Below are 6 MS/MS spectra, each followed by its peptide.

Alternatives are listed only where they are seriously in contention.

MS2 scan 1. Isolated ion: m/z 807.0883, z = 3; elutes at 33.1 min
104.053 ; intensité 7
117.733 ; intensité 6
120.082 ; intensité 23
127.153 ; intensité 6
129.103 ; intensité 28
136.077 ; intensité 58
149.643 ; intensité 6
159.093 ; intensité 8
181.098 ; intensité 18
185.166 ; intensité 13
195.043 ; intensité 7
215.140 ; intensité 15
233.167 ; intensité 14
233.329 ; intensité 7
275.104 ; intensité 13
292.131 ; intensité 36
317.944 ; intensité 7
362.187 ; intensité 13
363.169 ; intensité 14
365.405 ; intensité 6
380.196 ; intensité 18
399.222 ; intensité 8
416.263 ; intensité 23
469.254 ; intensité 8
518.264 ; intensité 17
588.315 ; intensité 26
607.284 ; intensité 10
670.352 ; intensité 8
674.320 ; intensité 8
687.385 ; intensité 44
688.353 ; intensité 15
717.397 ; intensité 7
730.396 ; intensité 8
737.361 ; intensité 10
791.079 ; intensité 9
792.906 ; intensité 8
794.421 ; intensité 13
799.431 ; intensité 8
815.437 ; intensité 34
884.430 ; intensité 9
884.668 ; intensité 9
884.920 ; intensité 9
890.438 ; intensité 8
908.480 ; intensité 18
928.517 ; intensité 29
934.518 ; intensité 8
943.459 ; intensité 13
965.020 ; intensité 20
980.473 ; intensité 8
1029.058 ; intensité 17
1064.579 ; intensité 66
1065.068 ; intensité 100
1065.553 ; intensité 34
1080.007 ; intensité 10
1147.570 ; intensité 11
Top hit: YQAQIEMRDVGTVIQVGDGIAR (fairly confident)
Theoretical neutral mass: 2418.2325 Da | Intensity explained: 45% | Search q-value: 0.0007 | Precursor neutral mass: 2418.243 Da
Fragment matches: [(416.263, "y4"), (588.315, "y6"), (687.385, "y7"), (815.437, "y8"), (928.517, "y9"), (908.480, "y17^2"), (965.020, "y18^2"), (1029.058, "y19^2"), (1064.579, "y20^2"), (292.131, "b2"), (363.169, "b3"), (670.352, "y7-17"), (399.222, "y8-18^2"), (275.104, "b2-17"), (737.361, "b13-18^2"), (104.053, "imm. M"), (136.077, "imm. Y")]

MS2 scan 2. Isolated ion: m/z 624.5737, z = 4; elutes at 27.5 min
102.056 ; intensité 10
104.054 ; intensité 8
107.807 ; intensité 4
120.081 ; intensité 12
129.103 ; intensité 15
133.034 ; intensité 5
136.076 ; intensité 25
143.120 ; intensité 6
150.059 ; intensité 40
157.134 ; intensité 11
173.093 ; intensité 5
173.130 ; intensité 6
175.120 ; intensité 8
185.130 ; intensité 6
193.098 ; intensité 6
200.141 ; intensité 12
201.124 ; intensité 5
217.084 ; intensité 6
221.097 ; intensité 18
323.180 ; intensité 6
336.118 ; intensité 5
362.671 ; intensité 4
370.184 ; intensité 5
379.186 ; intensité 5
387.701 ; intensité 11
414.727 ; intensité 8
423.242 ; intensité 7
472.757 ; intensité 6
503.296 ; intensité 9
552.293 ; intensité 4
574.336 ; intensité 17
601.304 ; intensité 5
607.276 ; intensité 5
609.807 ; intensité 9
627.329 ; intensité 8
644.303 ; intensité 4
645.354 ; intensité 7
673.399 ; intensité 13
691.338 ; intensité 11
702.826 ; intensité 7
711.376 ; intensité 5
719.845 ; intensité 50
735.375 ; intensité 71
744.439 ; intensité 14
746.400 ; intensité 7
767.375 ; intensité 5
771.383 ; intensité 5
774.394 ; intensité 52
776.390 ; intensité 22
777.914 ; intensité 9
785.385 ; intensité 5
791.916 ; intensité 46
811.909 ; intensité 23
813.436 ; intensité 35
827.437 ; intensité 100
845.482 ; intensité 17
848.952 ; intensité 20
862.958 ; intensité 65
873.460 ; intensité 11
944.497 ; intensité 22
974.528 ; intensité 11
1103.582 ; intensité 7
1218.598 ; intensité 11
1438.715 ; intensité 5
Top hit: IRNFNEVALGYDEETAVAEAKR (confident)
Theoretical neutral mass: 2494.2452 Da | Intensity explained: 48% | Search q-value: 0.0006 | Protein match: Glutamate synthase (NADPH/NADH) small chain (SAMN02745219_02206, A0A1M6I5E3) | Position in protein: 23-44 | Precursor neutral mass: 2494.266 Da
Fragment matches: [(175.120, "y1"), (503.296, "y4"), (574.336, "y5"), (673.399, "y6"), (744.439, "y7"), (845.482, "y8"), (423.242, "y8^2"), (974.528, "y9"), (1103.582, "y10"), (552.293, "y10^2"), (1218.598, "y11"), (609.807, "y11^2"), (691.338, "y12^2"), (1438.715, "y13"), (719.845, "y13^2"), (776.390, "y14^2"), (811.909, "y15^2"), (645.354, "b5"), (323.180, "b5^2"), (774.394, "b6"), (387.701, "b6^2"), (873.460, "b7"), (944.497, "b8"), (472.757, "b8^2"), (414.727, "y8-17^2"), (767.375, "y14-18^2"), (627.329, "b5-18"), (379.186, "b6-17^2"), (746.400, "a6"), (157.134, "internal AL-28"), (173.093, "internal TA"), (185.130, "internal AL"), (200.141, "internal AK"), (336.118, "internal GYD"), (102.056, "imm. E"), (120.081, "imm. F"), (136.076, "imm. Y")]

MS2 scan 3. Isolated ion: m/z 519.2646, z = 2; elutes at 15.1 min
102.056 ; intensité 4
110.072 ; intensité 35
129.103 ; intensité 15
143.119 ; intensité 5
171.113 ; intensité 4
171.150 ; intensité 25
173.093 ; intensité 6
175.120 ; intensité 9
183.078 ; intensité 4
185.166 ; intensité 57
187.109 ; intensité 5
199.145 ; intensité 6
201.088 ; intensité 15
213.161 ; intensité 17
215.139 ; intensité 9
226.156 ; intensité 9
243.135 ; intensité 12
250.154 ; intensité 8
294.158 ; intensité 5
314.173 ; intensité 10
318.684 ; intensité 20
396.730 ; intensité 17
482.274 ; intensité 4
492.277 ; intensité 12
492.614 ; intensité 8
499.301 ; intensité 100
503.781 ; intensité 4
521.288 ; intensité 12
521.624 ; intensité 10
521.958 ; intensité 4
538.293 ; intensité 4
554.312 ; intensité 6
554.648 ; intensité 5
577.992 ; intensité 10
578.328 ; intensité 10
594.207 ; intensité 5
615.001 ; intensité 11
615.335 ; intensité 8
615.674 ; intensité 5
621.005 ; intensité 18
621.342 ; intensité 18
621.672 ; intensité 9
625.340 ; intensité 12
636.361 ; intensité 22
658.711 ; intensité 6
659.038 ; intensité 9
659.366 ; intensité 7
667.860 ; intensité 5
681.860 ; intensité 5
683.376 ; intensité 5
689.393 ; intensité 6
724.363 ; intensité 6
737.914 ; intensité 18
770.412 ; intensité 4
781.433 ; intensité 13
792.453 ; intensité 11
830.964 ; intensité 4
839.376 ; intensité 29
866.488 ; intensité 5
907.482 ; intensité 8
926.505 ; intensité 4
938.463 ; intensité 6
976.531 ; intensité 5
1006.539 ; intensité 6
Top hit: VVDADYEVK (fairly confident)
Theoretical neutral mass: 1036.5077 Da | Intensity explained: 14% | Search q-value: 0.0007 | Protein match: Chaperone protein DnaK (dnaK, A0A1M6AB49) | Position in protein: 596-604 | Precursor neutral mass: 1036.515 Da
Fragment matches: [(538.293, "y4"), (724.363, "y6"), (839.376, "y7"), (938.463, "y8"), (199.145, "b2"), (314.173, "b3"), (129.103, "y1-18"), (171.150, "a2"), (102.056, "imm. E")]
Probable co-eluting peptide: VLEAVSPKKDVDGVHPINR [z=4] - y1 175.120, b2 213.161, y4 499.301, y5 636.361, y7 792.453, y8 907.482

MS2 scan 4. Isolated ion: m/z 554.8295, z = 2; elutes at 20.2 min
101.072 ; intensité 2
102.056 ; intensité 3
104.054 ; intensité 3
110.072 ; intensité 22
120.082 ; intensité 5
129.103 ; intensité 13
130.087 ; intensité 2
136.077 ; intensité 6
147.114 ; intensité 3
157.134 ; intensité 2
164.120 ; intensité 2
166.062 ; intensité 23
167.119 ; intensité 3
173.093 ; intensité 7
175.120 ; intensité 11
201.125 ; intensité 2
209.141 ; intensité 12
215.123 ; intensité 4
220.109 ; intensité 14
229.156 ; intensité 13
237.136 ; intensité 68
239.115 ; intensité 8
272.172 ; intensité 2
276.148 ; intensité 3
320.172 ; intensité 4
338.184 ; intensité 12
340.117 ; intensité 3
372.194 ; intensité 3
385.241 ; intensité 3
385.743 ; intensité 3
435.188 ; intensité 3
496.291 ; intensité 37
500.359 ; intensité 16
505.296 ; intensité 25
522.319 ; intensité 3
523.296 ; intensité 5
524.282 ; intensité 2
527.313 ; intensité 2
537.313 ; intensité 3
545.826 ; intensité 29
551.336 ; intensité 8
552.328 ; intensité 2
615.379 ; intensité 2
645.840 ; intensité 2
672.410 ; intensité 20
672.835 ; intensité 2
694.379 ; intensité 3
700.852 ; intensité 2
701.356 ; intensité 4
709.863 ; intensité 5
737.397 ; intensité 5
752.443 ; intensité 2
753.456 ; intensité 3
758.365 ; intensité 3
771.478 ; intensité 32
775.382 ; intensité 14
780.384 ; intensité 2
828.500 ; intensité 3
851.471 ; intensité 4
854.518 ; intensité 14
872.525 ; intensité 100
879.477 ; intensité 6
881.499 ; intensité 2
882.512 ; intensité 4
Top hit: VHTVGDILVR (confident)
Theoretical neutral mass: 1107.6400 Da | Intensity explained: 65% | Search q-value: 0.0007 | Protein match: Pyruvate kinase (SAMN02745219_02798, A0A1M6K6L6) | Position in protein: 467-476 | Precursor neutral mass: 1107.644 Da
Fragment matches: [(175.120, "y1"), (500.359, "y4"), (672.410, "y6"), (771.478, "y7"), (872.525, "y8"), (505.296, "y9^2"), (237.136, "b2"), (338.184, "b3"), (854.518, "y8-18"), (496.291, "y9-18^2"), (320.172, "b3-18"), (209.141, "a2"), (545.826, "parent-18^2"), (201.125, "internal TV"), (239.115, "internal HT"), (110.072, "imm. H")]

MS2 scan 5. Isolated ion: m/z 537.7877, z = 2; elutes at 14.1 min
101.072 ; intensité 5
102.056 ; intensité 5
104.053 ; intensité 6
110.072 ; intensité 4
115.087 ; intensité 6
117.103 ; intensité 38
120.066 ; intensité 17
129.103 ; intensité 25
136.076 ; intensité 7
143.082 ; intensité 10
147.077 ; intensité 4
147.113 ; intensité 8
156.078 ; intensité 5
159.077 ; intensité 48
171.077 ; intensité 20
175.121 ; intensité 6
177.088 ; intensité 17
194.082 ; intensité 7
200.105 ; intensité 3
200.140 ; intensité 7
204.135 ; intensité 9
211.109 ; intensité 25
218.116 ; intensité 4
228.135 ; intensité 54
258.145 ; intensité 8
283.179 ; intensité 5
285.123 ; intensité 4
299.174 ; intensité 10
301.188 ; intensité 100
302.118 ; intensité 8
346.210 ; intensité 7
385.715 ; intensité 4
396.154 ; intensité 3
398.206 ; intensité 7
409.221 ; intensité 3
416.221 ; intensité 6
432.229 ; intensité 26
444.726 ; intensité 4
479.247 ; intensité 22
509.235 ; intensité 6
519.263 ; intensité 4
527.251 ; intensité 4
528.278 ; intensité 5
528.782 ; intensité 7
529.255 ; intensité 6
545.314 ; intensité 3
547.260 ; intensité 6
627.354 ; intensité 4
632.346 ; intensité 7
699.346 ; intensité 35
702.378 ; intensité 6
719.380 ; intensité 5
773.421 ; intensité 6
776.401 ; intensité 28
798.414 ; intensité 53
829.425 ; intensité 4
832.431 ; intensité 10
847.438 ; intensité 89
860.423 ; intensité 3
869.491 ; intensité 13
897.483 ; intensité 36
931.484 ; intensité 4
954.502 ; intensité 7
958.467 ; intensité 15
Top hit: VQAGSSIMPGK (confident)
Theoretical neutral mass: 1073.5539 Da | Intensity explained: 50% | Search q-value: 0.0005 | Protein match: Aspartate ammonia-lyase (SAMN02745219_01262, A0A1M6ENG9) | Position in protein: 323-333 | Precursor neutral mass: 1073.561 Da
Fragment matches: [(147.113, "y1"), (204.135, "y2"), (301.188, "y3"), (432.229, "y4"), (545.314, "y5"), (632.346, "y6"), (719.380, "y7"), (776.401, "y8"), (847.438, "y9"), (228.135, "b2"), (299.174, "b3"), (129.103, "y1-18"), (283.179, "y3-18"), (829.425, "y9-18"), (958.467, "y10-17"), (479.247, "y10-18^2"), (211.109, "b2-17"), (200.140, "a2"), (528.782, "parent-18^2"), (200.105, "internal QA"), (101.072, "imm. Q"), (104.053, "imm. M")]

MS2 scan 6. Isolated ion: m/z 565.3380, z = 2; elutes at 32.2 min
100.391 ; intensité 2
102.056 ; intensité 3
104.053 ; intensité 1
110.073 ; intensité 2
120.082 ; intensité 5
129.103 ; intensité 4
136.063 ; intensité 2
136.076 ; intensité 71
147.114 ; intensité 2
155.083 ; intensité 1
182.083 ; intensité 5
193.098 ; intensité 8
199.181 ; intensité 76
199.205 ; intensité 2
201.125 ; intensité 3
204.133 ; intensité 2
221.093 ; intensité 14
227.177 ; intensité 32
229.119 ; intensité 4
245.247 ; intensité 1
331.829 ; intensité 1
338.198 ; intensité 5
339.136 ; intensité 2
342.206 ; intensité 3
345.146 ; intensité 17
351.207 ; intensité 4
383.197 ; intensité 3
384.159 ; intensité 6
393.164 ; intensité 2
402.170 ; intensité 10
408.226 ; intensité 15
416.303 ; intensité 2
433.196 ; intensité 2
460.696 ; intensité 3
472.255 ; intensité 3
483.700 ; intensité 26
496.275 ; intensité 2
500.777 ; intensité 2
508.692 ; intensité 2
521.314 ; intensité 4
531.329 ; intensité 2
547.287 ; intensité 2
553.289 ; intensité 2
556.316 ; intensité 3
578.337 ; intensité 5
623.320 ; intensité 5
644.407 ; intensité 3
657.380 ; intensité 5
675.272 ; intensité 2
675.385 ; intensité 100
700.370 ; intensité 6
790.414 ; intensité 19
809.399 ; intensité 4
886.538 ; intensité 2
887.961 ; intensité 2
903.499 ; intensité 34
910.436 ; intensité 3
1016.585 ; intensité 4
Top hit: IIIDPGIGFGK (confident)
Theoretical neutral mass: 1128.6543 Da | Intensity explained: 59% | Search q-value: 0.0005 | Precursor neutral mass: 1128.661 Da
Fragment matches: [(147.114, "y1"), (204.133, "y2"), (351.207, "y3"), (408.226, "y4"), (521.314, "y5"), (578.337, "y6"), (675.385, "y7"), (338.198, "y7^2"), (790.414, "y8"), (903.499, "y9"), (1016.585, "y10"), (227.177, "b2"), (129.103, "y1-18"), (199.181, "a2"), (155.083, "internal PG"), (201.125, "internal ID-28"), (229.119, "internal ID"), (342.206, "internal IID"), (383.197, "internal IDPG"), (472.255, "internal PGIGF"), (120.082, "imm. F")]

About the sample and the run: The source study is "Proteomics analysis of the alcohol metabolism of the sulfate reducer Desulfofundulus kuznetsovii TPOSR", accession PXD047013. Organism: Desulfofundulus sp. TPOSR. The protease used was trypsin. Acquired on Orbitrap Exploris 480 with HCD.